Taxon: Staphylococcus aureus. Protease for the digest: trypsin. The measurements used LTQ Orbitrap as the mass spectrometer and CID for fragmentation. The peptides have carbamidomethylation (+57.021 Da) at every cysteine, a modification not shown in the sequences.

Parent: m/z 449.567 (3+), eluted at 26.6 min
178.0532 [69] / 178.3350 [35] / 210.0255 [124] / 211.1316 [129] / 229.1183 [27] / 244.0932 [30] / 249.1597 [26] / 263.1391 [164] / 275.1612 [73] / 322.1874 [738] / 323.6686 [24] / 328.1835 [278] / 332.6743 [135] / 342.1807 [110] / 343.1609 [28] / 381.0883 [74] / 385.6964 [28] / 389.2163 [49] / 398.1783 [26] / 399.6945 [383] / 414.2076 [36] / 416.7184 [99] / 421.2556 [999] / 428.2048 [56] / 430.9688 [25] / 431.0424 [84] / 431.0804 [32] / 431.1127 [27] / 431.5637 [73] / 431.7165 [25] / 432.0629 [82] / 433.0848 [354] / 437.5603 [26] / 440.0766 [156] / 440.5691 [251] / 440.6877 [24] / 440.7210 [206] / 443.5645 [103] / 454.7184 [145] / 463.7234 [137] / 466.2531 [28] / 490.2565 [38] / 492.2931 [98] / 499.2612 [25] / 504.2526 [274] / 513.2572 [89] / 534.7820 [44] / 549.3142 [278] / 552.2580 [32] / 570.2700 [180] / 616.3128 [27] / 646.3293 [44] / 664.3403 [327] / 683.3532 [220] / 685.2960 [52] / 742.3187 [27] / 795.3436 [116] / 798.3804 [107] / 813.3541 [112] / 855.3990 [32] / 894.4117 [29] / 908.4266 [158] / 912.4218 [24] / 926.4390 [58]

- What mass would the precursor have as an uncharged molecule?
  Neutral mass: 1345.679 Da; formula: (m/z − 1.00728) × 3.

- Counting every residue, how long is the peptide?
  12 residues in total.

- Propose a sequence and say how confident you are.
    ITHSMIDGAVFR | high

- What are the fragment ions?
  m/z 211.13: y3^2
m/z 229.12: internal ID
m/z 244.09: internal DGA
m/z 275.16: y5^2
m/z 322.19: y2
m/z 323.67: y6-H2O^2
m/z 332.67: y6^2
m/z 342.18: b6^2
m/z 343.16: internal DGAV
m/z 389.22: y7^2
m/z 399.69: b7^2
m/z 421.26: y3
m/z 428.20: b8^2
m/z 443.56: p-H2O^3
m/z 454.72: b9-H2O^2
m/z 463.72: b9^2
m/z 492.29: y4
m/z 504.25: b10-H2O^2
m/z 513.26: b10^2
m/z 549.31: y5
m/z 552.26: b5-H2O
m/z 570.27: b5
m/z 646.33: y6-H2O
m/z 664.34: y6
m/z 683.35: b6
m/z 798.38: b7
m/z 855.40: b8
m/z 908.43: b9-H2O
m/z 926.44: b9

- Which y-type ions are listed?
  y2, y3, y4, y5, y6 and y7.

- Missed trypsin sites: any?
  Zero missed sites.

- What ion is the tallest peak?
  Peak m/z 421.2556 -> y3: the last 3 residues (VFR), charge 1+.